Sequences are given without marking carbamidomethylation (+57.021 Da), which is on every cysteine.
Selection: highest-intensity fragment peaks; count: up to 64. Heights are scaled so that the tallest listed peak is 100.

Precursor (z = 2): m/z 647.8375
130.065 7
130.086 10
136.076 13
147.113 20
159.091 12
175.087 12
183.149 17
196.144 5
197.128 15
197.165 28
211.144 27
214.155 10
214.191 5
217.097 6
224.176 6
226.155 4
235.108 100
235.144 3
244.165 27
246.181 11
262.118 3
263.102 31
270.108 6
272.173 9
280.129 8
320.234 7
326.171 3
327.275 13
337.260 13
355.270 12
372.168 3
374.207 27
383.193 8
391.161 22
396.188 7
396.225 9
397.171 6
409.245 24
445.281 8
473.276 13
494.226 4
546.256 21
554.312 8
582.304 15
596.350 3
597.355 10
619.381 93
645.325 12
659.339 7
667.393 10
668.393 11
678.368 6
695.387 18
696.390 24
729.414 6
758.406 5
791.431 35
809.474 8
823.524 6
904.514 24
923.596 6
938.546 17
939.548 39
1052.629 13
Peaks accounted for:
ion	m/z
y1 +K	147.113
y2 +V	246.181
y3 +Y	409.245
y5 +PL	619.381
y7 +GD	791.431
y8 +I	904.514
b2 +DF	263.102
b3 +Q	391.161
y1-NH3	130.086
a2	235.108
internal PL-CO	183.149
internal PL	211.144
internal GDP	270.108
internal DPL	326.171
internal PLY	374.207
internal IGDP	383.193
internal PLYV	473.276
Imm-Y	136.076
Possible peptides:
1. DFQIGDPLYVK: high, 99%
Elemental formula: C61H91N13O18
Mass error: -0.0 ppm
Bond coverage: 7 of 10
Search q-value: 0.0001
Protein: Transmembrane 9 superfamily member (KK1_000523, A0A151SHU0)
Protein positions: 36-46
Taxon: Cajanus cajan
Residues the ladder does not order: D1-F2, G5-D6, P7-L8

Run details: Taxonomy: Cajanus cajan. Experimental condition: material: leaf. Proteins were subjected to digestion with trypsin. Tandem mass spectra were obtained on Q Exactive HF.